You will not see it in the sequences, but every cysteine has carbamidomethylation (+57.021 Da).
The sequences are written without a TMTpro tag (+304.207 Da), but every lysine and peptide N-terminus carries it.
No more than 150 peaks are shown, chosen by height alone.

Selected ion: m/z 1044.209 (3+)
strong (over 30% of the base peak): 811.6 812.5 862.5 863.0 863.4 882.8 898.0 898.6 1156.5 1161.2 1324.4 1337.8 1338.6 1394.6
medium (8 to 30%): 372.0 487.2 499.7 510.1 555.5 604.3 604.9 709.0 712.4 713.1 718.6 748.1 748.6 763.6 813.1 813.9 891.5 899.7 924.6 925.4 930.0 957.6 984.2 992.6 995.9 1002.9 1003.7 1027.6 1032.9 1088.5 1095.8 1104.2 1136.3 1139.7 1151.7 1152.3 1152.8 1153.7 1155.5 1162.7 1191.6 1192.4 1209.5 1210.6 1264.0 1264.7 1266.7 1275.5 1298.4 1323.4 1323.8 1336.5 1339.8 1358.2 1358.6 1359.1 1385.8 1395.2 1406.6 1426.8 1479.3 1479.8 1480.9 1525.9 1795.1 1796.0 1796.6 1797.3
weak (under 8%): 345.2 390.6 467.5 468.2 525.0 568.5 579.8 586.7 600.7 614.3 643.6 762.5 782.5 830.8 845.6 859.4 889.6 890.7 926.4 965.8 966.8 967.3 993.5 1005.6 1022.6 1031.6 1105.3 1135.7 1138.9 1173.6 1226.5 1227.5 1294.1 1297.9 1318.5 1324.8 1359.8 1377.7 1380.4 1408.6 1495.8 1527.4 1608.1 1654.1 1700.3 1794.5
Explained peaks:
y_2 345.2
y_4 487.2
y_7 811.6
y_8 924.6
y_12 1336.5
b_3 604.3
b_7 1022.6
b_8 1135.7
b_13++ 862.5
b_14 1795.1
b_14++ 898.0
b_16++ 1002.9
b_18++ 1104.2
b_20++ 1209.5
b_23++ 1358.6
b_19-H2O++ 1151.7
y_8 iso1 925.4
b_14 iso1 1796.0
Shortlist:
1. LSVPTYGLQCTQAAPLDSIPNLAAYY 90%
Modifications: only the fixed ones
Explained intensity: 22%
Bonds covered: 12 of 25
From protein: Fatty acid synthase (Fasn, P19096)
Observed mass: 3129.605 Da
Order not shown by the fragments: L1-V3, P4-G7, Q9-A13, P15-L16, D17-S18, N21-L22

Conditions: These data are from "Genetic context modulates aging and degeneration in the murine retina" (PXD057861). The sample was sourced from Mus musculus. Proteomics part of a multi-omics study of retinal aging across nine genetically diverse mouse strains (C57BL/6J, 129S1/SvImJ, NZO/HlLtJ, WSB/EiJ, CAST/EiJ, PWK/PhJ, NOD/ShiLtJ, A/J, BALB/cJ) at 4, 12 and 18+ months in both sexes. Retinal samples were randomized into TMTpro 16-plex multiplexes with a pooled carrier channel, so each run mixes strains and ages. Recorded for this sample: material: retina; mixed conditions: nine mouse strains at 4, 12 and 18 months, both sexes, plus pooled carrier channel. Digest: trypsin. MS/MS on Orbitrap Eclipse, fragmentation by CID. Fragment tolerance: 0.5 m/z.